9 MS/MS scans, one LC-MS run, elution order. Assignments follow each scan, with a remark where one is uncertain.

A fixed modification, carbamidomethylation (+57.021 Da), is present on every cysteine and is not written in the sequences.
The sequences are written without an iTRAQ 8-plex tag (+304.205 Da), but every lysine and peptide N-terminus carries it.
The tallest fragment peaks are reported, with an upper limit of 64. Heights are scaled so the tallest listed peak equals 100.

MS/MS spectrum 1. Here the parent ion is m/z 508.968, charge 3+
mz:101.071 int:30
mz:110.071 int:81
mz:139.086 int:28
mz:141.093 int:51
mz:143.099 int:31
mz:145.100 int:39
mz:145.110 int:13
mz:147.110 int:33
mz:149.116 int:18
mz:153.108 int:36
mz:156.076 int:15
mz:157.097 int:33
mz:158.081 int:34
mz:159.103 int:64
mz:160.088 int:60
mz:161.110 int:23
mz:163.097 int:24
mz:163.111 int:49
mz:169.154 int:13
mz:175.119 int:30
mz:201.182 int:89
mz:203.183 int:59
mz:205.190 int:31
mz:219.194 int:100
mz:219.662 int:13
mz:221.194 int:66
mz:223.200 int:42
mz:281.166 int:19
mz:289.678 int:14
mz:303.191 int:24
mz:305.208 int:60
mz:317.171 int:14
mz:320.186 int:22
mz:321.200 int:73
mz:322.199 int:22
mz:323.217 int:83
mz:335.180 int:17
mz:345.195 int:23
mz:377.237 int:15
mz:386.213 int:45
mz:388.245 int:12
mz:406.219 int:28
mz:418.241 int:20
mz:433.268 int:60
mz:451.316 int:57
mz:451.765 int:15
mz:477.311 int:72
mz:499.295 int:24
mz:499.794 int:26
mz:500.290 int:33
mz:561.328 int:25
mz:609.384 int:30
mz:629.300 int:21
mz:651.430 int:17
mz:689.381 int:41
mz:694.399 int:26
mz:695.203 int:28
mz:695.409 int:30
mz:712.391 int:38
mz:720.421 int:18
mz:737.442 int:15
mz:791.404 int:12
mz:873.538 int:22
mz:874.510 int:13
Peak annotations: 101.071 [Q immonium], 433.268 [b1], 451.316 [y1], 561.328 [b2], 609.384 [y3], 689.381 [b3], 720.421 [y4-NH3], 737.442 [y4]
Best hit: QQQVQGTK - very likely
Modifications: only the fixed ones
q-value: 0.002
Observed mass: 1523.882 Da

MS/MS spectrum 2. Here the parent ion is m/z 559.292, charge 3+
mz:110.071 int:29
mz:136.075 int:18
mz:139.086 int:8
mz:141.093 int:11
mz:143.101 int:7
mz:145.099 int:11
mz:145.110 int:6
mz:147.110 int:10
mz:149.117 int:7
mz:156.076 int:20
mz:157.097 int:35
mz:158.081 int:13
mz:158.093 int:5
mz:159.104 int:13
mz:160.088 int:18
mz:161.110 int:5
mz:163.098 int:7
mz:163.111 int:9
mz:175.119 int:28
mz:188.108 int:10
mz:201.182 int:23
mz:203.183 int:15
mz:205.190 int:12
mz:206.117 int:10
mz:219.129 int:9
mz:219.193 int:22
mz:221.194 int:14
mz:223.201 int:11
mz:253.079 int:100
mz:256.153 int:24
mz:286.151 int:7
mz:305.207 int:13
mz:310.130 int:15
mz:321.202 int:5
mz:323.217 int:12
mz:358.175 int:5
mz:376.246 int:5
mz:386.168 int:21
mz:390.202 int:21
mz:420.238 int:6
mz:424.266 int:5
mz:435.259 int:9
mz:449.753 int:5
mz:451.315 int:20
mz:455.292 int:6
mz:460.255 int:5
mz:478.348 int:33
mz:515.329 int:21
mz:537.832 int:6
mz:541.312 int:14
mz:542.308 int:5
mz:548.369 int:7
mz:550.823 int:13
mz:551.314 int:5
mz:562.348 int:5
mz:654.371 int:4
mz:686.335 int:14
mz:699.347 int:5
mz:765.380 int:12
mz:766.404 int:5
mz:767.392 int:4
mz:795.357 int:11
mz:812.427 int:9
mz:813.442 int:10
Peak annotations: 136.075 [Y immonium], 158.093 [y1-NH3], 175.119 [y1], 562.348 [b3], 795.357 [y7]
Best hit: GTVYRPGESSYR - long shot
Observed mass: 1674.854 Da

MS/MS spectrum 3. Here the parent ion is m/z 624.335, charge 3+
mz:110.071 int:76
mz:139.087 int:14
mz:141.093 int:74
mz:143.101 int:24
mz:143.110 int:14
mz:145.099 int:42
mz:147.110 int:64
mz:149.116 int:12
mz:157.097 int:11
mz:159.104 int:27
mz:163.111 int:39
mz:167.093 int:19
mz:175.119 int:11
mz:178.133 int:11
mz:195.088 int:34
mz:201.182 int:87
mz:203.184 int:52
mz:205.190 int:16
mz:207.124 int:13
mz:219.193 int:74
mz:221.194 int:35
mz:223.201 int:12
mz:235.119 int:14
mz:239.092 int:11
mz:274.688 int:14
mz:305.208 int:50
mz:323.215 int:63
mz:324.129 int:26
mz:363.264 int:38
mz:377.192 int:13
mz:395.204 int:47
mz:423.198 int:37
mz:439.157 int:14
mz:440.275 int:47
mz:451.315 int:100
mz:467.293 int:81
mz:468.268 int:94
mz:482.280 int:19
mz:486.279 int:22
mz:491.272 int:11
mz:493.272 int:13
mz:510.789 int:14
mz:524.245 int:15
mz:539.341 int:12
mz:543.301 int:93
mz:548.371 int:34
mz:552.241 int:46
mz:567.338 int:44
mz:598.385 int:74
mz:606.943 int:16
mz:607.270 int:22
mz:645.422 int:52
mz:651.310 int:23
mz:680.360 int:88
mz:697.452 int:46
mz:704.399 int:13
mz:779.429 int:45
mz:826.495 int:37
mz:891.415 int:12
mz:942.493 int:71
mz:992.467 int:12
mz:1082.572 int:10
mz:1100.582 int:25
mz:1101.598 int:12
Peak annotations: 110.071 [H immonium], 274.688 [y2^2], 323.215 [y3^2], 440.275 [y5^2], 451.315 [y1], 482.280 [y6-NH3^2], 548.371 [y2], 645.422 [y3], 891.415 [b6], 992.467 [b7]
Best hit: PAGMDDTPHPPK - toss-up
Observed mass: 1869.983 Da

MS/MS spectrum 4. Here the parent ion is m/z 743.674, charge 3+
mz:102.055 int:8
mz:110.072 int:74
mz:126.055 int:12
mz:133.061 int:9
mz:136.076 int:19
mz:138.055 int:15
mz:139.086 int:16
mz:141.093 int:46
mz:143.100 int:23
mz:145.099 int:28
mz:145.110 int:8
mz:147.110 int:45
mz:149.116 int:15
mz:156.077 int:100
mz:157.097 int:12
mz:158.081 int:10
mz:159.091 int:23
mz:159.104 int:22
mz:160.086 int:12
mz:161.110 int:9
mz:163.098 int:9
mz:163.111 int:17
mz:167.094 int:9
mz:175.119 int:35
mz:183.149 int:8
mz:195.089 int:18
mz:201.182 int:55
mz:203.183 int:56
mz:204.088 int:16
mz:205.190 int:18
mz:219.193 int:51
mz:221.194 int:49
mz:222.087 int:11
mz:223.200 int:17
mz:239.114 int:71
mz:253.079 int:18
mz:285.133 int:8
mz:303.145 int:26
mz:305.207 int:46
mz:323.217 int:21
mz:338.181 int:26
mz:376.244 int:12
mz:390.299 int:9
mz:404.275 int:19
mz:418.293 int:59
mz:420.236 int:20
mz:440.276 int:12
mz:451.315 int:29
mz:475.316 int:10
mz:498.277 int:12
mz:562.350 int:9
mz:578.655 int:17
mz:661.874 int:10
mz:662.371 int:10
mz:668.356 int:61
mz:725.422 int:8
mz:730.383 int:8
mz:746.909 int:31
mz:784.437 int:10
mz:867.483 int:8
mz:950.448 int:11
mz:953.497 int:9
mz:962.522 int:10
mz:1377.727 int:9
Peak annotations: 102.055 [E immonium], 110.072 [H immonium], 136.076 [Y immonium], 156.077 [y1], 285.133 [y2-H2O], 303.145 [y2]
Best hit: THVEYSANQGSFADDFH - long shot
Observed mass: 2228.000 Da

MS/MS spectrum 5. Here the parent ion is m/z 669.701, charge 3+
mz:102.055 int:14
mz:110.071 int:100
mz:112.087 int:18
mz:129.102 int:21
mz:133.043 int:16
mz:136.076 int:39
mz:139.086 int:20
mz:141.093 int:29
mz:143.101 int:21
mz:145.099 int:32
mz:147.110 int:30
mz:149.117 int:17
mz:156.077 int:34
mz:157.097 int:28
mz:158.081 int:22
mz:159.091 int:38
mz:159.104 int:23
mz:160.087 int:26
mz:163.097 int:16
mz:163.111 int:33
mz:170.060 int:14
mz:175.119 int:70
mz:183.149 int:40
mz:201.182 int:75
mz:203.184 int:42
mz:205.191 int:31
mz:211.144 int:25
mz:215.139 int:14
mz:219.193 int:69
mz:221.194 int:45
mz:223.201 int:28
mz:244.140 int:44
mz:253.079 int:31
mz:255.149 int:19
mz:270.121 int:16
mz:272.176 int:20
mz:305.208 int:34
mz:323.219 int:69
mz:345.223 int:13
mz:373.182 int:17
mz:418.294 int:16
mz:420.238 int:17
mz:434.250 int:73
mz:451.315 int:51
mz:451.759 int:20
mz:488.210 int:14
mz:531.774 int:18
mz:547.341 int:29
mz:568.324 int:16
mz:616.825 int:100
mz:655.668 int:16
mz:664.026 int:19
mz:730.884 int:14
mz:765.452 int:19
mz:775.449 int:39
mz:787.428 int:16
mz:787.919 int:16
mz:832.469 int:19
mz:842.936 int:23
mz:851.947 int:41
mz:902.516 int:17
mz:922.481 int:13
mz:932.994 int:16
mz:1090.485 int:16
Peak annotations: 102.055 [E immonium], 136.076 [Y immonium], 434.250 [b1], 451.315 [y1], 531.774 [y6^2], 547.341 [b2], 616.825 [y8^2], 664.026 [prec-NH3^3], 730.884 [y10^2], 775.449 [b4], 787.428 [y11^2], 832.469 [b5]
Best hit: ELLDGIYD[Dehydrated]M[Oxidation]GFK - very likely
Modifications: dehydration on D8 and oxidation on M9
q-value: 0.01
Protein's organism: Penaeus vannamei
Observed mass: 2006.081 Da

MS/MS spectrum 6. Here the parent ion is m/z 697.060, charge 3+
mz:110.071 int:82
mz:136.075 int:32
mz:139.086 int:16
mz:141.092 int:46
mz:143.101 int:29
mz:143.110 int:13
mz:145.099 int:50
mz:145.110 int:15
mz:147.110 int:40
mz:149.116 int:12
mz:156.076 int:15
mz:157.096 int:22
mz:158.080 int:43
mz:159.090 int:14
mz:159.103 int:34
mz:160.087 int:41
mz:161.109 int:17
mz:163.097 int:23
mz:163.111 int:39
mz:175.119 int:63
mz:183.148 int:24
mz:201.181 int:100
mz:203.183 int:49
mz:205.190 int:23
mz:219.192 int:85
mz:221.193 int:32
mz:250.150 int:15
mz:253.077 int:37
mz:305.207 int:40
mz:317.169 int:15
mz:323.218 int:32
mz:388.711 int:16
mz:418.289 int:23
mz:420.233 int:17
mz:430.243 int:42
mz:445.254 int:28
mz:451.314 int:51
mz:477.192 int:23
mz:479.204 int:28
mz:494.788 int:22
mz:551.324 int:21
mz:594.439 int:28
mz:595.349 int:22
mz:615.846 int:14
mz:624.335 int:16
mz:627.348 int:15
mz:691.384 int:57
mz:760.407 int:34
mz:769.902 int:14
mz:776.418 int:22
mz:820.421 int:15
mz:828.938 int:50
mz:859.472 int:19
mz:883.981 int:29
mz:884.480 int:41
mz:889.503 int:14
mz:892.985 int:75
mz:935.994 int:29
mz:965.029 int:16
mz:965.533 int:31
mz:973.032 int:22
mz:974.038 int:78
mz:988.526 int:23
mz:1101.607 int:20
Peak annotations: 388.711 [b4^2], 430.243 [y5^2], 445.254 [b5^2], 451.314 [y1], 494.788 [b6^2], 551.324 [b7^2], 615.846 [b8^2], 691.384 [prec-NH3^3], 760.407 [y4], 776.418 [b4], 859.472 [y5], 889.503 [b5], 988.526 [y6], 1101.607 [y7]
Best hit: REGEIVLEVGETK, carrying a sodium ion in place of a proton (+21.982 Da) at an undetermined site - very likely
Protein's organism: Penaeus vannamei
Observed mass: 2088.158 Da

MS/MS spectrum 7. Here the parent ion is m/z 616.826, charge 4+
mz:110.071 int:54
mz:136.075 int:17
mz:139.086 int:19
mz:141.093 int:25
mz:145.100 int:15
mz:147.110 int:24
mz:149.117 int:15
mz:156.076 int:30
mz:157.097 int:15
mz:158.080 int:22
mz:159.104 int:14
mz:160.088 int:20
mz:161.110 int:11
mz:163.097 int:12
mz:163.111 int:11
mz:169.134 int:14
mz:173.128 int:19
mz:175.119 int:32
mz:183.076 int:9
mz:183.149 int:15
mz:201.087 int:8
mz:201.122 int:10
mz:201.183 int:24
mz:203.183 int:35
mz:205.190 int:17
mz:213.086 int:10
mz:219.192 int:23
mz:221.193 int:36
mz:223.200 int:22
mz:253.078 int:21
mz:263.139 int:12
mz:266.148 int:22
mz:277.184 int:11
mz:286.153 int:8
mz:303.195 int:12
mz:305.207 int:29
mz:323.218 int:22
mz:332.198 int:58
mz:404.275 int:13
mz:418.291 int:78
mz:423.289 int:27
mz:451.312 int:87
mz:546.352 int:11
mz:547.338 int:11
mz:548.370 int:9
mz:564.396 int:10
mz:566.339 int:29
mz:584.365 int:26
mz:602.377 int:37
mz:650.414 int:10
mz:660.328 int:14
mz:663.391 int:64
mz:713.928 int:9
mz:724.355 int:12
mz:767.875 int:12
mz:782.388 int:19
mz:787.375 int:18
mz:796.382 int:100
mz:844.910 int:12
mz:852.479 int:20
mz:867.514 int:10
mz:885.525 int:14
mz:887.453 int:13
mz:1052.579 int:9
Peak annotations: 332.198 [y3^2], 418.291 [b1], 451.312 [y1], 547.338 [b2], 566.339 [y2], 660.328 [b8^2], 663.391 [y3], 724.355 [b10^2], 767.875 [b11^2], 787.375 [b12-H2O^2], 796.382 [b12^2], 844.910 [b13^2]
Best hit: LEEGWREDAGSGPLPDK - near certain
Modifications: only the fixed ones
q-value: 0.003
Protein's organism: Penaeus vannamei
Observed mass: 2463.275 Da

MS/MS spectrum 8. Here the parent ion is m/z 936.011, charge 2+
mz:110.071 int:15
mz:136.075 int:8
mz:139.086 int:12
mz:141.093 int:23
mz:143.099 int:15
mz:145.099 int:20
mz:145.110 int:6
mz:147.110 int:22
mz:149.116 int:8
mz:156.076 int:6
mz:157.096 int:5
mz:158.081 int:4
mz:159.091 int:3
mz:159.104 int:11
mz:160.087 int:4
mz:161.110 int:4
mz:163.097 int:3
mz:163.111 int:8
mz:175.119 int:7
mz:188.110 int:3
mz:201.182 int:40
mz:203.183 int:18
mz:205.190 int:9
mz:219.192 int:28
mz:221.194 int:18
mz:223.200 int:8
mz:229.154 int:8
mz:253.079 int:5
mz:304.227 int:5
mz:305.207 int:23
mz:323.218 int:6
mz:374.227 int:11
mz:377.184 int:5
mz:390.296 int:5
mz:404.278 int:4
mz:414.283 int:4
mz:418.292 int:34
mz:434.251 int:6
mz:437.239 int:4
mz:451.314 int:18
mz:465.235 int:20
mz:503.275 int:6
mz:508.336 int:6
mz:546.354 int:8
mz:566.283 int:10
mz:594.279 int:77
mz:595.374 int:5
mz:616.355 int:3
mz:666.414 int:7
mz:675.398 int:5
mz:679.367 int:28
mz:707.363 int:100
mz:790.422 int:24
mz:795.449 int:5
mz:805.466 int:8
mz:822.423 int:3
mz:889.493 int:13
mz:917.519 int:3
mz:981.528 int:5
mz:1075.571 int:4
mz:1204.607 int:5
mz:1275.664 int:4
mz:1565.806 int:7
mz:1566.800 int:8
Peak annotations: 159.091 [W immonium], 390.296 [a1], 418.292 [b1], 451.314 [y1], 508.336 [y2], 546.354 [b2], 595.374 [y3], 666.414 [y4], 675.398 [b3], 790.422 [b4], 795.449 [y5], 889.493 [b5], 981.528 [y6], 1075.571 [b6], 1204.607 [b7], 1275.664 [b8]
Best hit: LQEDVWEASGK isolated at M+1 - near certain
Modifications: only the fixed ones
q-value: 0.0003
Protein's organism: Penaeus vannamei
Observed mass: 1870.007 Da (M+1 peak)

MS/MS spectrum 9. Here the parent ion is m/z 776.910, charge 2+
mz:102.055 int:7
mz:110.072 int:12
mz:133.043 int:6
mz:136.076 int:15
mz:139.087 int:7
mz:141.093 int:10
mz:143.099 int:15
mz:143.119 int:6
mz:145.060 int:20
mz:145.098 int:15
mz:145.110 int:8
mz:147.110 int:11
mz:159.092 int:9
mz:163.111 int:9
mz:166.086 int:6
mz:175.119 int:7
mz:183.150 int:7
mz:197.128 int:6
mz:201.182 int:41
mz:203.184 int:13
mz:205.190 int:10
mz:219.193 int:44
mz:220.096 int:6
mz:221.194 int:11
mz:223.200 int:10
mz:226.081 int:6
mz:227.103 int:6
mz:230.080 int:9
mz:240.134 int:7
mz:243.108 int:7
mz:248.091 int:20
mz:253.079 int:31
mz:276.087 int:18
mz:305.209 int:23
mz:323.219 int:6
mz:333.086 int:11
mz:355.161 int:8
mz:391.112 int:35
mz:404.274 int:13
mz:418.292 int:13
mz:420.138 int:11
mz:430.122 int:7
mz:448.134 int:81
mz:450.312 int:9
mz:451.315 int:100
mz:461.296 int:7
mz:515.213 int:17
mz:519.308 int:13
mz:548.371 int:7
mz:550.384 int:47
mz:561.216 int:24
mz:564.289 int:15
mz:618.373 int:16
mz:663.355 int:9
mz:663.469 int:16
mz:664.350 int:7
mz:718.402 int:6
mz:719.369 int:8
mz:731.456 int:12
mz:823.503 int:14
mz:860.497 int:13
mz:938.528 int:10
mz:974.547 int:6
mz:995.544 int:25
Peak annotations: 102.055 [E immonium], 166.086 [y1], 305.209 [cleaved tag], 404.274 [b1], 519.308 [b2], 618.373 [b3], 731.456 [b4], 860.497 [b5], 974.547 [b6]
Best hit: VDVLENQAVDF - likely
Observed mass: 1551.805 Da

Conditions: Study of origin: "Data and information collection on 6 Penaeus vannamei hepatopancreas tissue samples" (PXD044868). Organism: Penaeus vannamei. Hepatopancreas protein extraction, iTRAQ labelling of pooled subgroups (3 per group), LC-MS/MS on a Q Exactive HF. Sample conditions: material: hepatopancreas; treatment: white spot syndrome virus infection; time: 12 h post infection. The digest was prepared with trypsin. Instrument = Q Exactive HF.